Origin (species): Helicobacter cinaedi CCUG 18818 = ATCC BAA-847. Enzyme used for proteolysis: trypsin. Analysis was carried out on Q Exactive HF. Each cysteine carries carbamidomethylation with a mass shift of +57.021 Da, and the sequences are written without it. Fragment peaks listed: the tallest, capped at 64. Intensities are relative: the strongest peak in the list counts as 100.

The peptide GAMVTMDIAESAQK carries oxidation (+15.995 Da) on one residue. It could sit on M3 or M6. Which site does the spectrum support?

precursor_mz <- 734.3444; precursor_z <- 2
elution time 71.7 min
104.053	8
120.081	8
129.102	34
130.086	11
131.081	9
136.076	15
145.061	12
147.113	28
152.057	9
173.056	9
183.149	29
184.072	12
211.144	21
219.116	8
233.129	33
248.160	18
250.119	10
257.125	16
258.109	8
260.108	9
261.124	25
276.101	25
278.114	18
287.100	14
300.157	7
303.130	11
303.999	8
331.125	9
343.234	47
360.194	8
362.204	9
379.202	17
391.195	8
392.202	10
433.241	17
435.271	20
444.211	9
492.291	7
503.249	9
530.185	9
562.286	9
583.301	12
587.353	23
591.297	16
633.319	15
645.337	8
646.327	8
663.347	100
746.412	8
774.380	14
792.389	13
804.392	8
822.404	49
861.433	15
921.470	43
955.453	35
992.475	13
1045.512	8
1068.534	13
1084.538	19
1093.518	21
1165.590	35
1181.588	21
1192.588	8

Localized to M3: GAM(ox)VTMDIAESAQK. Fits M3, not M6: b3 at 276.101, y9 at 992.475 and y10 at 1093.518.

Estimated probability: 0.98
Ions assigned:
mz,ion
104.053,Imm-M
129.102,y1-H2O
130.086,y1-NH3
147.113,y1
276.101,b3
433.241,y4
562.286,y5
633.319,y6
746.412,y7
861.433,y8
992.475,y9
1093.518,y10
1192.588,y11
Likely interfering peptide: GSGTPLYEPGFNTK/2 at m/z 734.36, with b2 145.061, y2 248.160, b4 303.130, y3 362.204, y6 663.347, y7 792.389, y8 955.453, y9 1068.534, y10 1165.590